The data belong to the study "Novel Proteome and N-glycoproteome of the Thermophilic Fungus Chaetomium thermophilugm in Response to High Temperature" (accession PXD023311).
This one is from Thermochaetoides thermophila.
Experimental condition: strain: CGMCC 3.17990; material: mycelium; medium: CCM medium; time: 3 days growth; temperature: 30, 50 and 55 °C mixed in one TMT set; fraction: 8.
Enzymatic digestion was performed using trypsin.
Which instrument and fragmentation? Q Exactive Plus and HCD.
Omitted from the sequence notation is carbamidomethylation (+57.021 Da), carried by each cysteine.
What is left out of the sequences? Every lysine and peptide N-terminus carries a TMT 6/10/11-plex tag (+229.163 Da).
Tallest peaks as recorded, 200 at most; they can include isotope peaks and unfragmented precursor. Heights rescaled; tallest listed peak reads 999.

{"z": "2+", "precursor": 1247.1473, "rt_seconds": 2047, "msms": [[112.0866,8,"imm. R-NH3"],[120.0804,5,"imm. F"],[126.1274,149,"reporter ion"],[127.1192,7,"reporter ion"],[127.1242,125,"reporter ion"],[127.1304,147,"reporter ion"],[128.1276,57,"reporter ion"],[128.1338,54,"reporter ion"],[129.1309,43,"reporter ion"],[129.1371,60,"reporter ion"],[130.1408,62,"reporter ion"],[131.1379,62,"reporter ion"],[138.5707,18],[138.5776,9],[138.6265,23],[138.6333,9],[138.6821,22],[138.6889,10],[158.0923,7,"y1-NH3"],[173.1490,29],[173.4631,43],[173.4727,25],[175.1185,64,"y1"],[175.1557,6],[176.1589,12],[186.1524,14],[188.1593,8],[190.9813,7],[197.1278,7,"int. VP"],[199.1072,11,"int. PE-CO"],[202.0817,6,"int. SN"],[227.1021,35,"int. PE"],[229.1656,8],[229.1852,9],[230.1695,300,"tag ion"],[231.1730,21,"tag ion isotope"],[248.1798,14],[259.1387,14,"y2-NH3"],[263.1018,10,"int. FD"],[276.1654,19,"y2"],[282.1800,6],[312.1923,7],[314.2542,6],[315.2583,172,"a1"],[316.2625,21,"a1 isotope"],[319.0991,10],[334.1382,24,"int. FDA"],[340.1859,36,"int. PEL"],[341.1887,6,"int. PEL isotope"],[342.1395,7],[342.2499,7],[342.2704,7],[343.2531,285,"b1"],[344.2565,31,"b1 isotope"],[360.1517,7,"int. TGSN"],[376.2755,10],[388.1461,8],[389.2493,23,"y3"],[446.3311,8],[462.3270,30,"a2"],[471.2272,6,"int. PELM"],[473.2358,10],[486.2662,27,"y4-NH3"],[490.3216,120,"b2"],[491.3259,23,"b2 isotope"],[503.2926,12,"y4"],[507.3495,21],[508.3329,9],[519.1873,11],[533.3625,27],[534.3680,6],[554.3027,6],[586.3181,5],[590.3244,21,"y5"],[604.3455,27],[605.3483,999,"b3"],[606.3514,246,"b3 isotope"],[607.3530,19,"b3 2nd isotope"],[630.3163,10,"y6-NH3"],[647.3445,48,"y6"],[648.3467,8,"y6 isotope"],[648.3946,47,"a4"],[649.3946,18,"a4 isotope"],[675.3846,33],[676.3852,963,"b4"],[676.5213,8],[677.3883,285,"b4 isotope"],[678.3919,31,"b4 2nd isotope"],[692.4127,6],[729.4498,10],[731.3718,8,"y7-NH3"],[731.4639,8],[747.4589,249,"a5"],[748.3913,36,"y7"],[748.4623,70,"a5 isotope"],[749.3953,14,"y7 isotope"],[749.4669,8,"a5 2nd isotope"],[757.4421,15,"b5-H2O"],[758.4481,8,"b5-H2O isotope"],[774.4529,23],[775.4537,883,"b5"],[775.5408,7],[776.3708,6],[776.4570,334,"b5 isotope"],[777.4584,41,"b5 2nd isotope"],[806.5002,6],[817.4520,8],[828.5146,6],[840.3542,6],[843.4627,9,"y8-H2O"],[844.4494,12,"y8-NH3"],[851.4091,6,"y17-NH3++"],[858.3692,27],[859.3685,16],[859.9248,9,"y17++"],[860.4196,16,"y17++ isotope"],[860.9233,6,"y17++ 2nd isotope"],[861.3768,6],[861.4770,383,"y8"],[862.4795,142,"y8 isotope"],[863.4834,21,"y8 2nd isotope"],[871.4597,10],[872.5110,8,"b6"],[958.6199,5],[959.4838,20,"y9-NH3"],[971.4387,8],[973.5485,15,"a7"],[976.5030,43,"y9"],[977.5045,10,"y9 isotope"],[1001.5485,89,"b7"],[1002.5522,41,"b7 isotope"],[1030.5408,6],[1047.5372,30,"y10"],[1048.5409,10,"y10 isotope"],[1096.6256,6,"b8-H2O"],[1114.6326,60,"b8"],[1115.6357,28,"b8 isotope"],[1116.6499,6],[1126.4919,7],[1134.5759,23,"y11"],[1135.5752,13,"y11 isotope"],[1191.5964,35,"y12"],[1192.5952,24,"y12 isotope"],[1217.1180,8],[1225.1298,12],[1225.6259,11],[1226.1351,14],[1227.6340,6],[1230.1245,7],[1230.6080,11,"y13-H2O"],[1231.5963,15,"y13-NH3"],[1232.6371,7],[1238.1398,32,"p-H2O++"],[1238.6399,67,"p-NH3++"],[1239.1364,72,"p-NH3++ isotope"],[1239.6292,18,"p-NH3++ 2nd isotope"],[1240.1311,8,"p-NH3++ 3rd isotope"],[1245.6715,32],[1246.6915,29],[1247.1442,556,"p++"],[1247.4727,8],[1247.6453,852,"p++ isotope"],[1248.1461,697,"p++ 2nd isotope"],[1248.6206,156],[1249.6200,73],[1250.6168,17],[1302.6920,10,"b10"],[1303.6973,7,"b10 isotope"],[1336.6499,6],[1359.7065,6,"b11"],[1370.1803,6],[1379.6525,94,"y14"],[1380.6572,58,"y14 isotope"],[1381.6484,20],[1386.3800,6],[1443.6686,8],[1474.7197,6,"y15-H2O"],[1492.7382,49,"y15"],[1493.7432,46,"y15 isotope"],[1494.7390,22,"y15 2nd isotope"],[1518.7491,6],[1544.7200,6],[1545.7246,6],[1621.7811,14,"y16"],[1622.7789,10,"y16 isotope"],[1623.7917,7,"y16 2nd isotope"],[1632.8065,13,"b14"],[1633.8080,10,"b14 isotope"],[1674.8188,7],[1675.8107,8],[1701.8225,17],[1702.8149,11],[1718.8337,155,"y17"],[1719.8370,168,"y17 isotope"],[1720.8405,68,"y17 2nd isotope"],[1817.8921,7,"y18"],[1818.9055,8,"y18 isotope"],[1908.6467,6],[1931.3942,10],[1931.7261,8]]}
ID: IFDAVPELMGGSADLTGSNLTR (0.99)
Mods: only the fixed ones | Monoisotopic mass: 2492.2784 Da | Precursor error: +0.7 ppm | Share of listed intensity explained: 90% | Bonds covered: 20 of 21 | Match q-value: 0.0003 | Source protein: Transketolase (CTHT_0066780, G0SGL7) | Species: Chaetomium thermophilum | Neutral mass: 2492.280 Da | Stretches of unproven order: M9-G10